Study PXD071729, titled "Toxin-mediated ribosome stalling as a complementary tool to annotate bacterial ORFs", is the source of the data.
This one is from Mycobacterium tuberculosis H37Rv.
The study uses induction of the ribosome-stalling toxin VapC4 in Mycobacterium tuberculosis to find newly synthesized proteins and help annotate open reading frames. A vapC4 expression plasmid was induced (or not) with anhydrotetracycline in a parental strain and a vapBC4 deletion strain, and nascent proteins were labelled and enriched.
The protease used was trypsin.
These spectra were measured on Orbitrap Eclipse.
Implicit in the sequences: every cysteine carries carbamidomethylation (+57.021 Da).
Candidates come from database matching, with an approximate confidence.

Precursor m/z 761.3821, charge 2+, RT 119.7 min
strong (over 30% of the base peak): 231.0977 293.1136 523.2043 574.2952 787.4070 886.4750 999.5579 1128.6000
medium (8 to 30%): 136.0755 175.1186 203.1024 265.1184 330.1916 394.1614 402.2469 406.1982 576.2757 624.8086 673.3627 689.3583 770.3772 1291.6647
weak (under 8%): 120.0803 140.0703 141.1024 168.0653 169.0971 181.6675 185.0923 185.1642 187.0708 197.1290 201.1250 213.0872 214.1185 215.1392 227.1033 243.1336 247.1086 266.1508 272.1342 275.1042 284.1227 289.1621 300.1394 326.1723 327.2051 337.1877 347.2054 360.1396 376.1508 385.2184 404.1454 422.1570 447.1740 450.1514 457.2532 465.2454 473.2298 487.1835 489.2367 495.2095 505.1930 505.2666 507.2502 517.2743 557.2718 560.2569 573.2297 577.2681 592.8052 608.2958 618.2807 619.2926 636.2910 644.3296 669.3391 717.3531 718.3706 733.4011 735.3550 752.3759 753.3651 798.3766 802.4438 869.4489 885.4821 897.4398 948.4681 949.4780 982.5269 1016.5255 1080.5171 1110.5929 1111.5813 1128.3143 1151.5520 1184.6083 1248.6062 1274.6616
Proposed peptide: TEYEIVNVGDINR
Estimated confidence: 0.99
Other contenders: -
Mods: none; Formula: C65H104N18O24; Precursor mass error: +1.7 ppm; Matched intensity: 80%; Bond coverage: 11 of 12; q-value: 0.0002; From protein: Large ribosomal subunit protein uL15 (rplO, P9WHD7); Species: Mycobacterium tuberculosis; Order taken from the database: T1-E2
Fragment ions:
- 175.1186: y1
- 289.1621: y2
- 402.2469: y3
- 517.2743: y4
- 574.2952: y5
- 673.3627: y6
- 337.1877: y6++
- 787.4070: y7
- 886.4750: y8
- 999.5579: y9
- 1128.6000: y10
- 1291.6647: y11
- 231.0977: b2
- 394.1614: b3
- 523.2043: b4
- 636.2910: b5
- 735.3550: b6
- 948.4681: b8
- 272.1342: y2-NH3
- 385.2184: y3-NH3
- 557.2718: y5-NH3
- 770.3772: y7-NH3
- 869.4489: y8-NH3
- 982.5269: y9-NH3
- 1110.5929: y10-H2O
- 1111.5813: y10-NH3
- 213.0872: b2-H2O
- 376.1508: b3-H2O
- 505.1930: b4-H2O
- 618.2807: b5-H2O
- 717.3531: b6-H2O
- 203.1024: a2
- 495.2095: a4
- 608.2958: a5
- 752.3759: parent-H2O++
- 214.1185: internal VN
- 215.1392: internal EI-CO
- 243.1336: internal EI
- 265.1184: internal EY-CO
- 275.1042: internal EY-H2O
- 293.1136: internal EY
- 327.2051: internal IVN
- 404.1454: internal EYE-H2O
- 406.1982: internal YEI
- 422.1570: internal EYE
- 505.2666: internal YEIV
- 136.0755: immonium Y
Probable co-eluting peptide: SGEPAMM[+15.9949]LIGGDATR, 2+, precursor 761.36. Ions: y3 347.2054, y6 576.2757, y7 689.3583, y8 802.4438, y9 949.4780, y10 1080.5171, y11 1151.5520, y12 1248.6062